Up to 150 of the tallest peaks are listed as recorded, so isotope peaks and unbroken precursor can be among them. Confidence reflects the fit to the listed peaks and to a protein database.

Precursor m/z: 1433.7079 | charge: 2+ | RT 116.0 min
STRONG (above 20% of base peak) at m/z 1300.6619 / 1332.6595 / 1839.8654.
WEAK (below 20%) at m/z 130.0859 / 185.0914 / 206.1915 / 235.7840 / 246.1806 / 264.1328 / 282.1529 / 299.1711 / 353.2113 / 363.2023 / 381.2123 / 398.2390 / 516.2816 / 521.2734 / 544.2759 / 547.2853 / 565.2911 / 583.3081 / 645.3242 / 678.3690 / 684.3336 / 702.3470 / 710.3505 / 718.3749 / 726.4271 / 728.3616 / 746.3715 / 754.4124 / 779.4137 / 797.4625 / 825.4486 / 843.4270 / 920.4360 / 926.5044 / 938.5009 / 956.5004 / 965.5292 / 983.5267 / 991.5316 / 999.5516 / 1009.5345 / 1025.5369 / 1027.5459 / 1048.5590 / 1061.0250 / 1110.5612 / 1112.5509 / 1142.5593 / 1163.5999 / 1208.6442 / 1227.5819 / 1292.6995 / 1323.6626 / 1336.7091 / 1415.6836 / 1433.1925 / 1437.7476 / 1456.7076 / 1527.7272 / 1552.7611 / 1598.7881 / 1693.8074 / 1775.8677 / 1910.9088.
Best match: TTPPSVYPLAPGSAAQTN[Deamidated]SM[Oxidation]VTLGC[Methylthio]LVK
Match probability: 0.95
Calculated monoisotopic mass: 2865.3962 Da
Matched intensity: 81%
Backbone bonds with an ion: 13 of 27
Order not fixed by the main ion series: P3-V6, P11-A14, A15-T17, S19-V21, G24-L26, V27-K28
Explained peaks: 1332.66 = y26++, 1839.87 = y18, 1300.66 = y26-CH4SO++, 1027.55 = b10, 544.28 = internal PPSVY, 746.37 = b7, 1061.03 = y21++, 1142.56 = y22++, 728.36 = b7-H2O, 583.31 = b6, 1112.55 = y10, 565.29 = y5, 1009.53 = b10-H2O, 1775.87 = y18-CH4SO, 381.21 = internal PPSV, 1323.66 = y26-H2O++, 920.44 = y18++, 1227.58 = y11, 956.50 = b9, 1910.91 = y19, 779.41 = y7, 1527.73 = y14, 1110.56 = y22-CH4SO++, 1048.56 = y10-CH4SO, 718.37 = a7, 678.37 = y6, 999.55 = a10, 843.43 = b8, 938.50 = b9-H2O, 1163.60 = b12-H2O, 246.18 = y2, 185.09 = b2-H2O, 130.09 = y1-NH3

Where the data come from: enzyme=trypsin. Spectra from LTQ Orbitrap Elite.